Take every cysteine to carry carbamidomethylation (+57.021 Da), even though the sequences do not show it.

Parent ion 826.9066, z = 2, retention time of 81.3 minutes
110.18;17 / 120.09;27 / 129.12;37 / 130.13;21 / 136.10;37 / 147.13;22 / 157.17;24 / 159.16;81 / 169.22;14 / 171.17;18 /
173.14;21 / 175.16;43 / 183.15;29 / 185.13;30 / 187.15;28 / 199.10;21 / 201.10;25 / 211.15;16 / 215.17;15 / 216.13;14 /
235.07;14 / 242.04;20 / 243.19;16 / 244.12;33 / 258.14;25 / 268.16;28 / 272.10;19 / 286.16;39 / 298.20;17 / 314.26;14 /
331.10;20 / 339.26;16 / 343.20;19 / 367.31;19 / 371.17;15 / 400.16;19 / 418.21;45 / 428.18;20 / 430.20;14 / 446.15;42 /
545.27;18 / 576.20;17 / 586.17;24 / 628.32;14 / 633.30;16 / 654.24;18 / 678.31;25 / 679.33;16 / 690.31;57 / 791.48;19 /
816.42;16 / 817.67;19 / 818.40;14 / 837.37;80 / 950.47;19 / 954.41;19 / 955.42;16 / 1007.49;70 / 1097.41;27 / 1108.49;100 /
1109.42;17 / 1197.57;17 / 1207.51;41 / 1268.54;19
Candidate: DSGWVTGLFGGTTAQR
ID confidence: very high, 99%
Next best: none
Calculated mass: 1651.7954 Da
Mass error: +1.9 ppm
Explained intensity: 43%
Bonds covered: 9 of 15
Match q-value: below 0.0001
Observed mass: 1651.799 Da
Stretches of unproven order: D1-W4, T12-Q15
Assignments: y1 = 175.16, y5 = 576.20, y6 = 633.30, y7 = 690.31, y8 = 837.37, y9 = 950.47, y10 = 1007.49, y11 = 1108.49, y12 = 1207.51, b4 = 446.15, b5 = 545.27, b8 = 816.42, y1-H2O = 157.17, b3-H2O = 242.04, b4-H2O = 428.18, b6-H2O = 628.32, immonium F = 120.09, immonium W = 159.16, y11 isotope = 1109.42

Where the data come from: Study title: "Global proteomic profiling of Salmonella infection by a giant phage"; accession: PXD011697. Sampled organism(s): Salmonella phage SPN3US. The sample: material: cells; medium: M9CA medium with glucose. Protease: trypsin. The peptides were measured on Orbitrap Fusion Lumos. Expect fragment mass errors of up to 0.5 m/z.